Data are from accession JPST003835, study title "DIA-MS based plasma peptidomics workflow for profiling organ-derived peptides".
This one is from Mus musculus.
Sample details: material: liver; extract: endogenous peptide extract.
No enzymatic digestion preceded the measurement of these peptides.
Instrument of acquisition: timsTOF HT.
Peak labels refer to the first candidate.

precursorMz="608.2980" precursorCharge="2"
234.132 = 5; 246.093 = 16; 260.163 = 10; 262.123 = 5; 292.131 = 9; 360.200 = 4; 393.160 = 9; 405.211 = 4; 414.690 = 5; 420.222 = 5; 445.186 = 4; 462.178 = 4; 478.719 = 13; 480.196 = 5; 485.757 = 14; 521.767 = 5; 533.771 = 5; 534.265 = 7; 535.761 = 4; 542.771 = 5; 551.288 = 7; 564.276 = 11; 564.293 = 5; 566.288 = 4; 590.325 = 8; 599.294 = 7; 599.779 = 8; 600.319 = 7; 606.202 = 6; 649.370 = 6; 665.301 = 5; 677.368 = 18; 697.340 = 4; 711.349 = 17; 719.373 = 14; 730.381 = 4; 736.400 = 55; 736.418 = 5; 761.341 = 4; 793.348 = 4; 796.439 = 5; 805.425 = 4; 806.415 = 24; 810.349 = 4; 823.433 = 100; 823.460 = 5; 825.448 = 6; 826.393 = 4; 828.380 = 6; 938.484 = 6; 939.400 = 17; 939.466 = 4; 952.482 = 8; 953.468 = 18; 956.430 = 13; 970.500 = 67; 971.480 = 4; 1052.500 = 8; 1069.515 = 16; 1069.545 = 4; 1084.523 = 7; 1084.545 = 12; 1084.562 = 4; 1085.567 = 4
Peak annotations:
ion	m/z
b2	246.093
y2	260.163
YQ internal	292.131
b3	393.160
b7++	414.690
KYQ internal	420.222
b4-H2O	462.178
b8++	478.719
b4	480.196
y8++	485.757
y9-H2O++	533.771
y9++	542.771
y4	551.288
parent-H2O++	599.294
parent-NH3++	599.779
b6	665.301
y6-NH3	719.373
y6	736.400
y7-H2O	805.425
y7-NH3	806.415
y7	823.433
b7	828.380
b8-NH3	939.400
y8-H2O	952.482
y8-NH3	953.468
b8	956.430
y8	970.500
b9-NH3	1052.500
b9	1069.515
y9	1084.545
Call: MNFSGKYQLQ
Estimated confidence: 0.99
Mods: none | Calculated mass: 1214.5754 Da | Precursor error: +5.0 ppm | Share of listed intensity explained: 71% | Bonds covered: 8 of 9 | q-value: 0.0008 | Source protein: Fatty acid-binding protein, liver (Fabp1, P12710) | Species: Mus musculus | Neutral mass: 1214.581 Da